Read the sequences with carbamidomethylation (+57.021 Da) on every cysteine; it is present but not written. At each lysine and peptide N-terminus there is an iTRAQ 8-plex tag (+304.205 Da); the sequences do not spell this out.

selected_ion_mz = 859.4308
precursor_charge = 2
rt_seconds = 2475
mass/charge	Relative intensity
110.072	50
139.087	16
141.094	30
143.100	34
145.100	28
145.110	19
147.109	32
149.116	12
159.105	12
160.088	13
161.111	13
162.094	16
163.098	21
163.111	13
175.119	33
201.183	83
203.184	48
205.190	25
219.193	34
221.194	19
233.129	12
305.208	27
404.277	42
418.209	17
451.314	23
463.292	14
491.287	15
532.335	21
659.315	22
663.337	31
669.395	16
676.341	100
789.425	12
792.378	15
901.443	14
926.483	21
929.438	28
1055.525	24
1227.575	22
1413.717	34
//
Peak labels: 175.119 [y1 +R]; 676.341 [y6]; 789.425 [y7 +I]; 926.483 [y8 +H]; 1055.525 [y9 +E]; 1227.575 [y11 +GD]; 491.287 [b1 +W]; 663.337 [b3 +GD]; 792.378 [b4 +E]; 929.438 [b5 +H]; 418.209 [y3-17]; 659.315 [y6-17]; 463.292 [a1]; 901.443 [a5]; 110.072 [immonium H]
Sequence: WGDEHIPGSPYR
Estimated probability: 99%
Molecular formula: C71[13C]7H112N21[15N]O22
Calculated mass: 1716.8527 Da
Precursor mass error: -3.3 ppm
Matched intensity: 39%
Source protein: Filamin-A (FLNA, P21333)

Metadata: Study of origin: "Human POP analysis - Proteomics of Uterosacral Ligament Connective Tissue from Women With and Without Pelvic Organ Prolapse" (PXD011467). The origin of the sample is Homo sapiens. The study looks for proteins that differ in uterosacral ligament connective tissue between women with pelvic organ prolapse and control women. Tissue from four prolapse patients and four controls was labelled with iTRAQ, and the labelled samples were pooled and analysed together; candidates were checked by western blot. Sample conditions: material: uterosacral ligament connective tissue. The protease used was trypsin. Instrument = Q Exactive.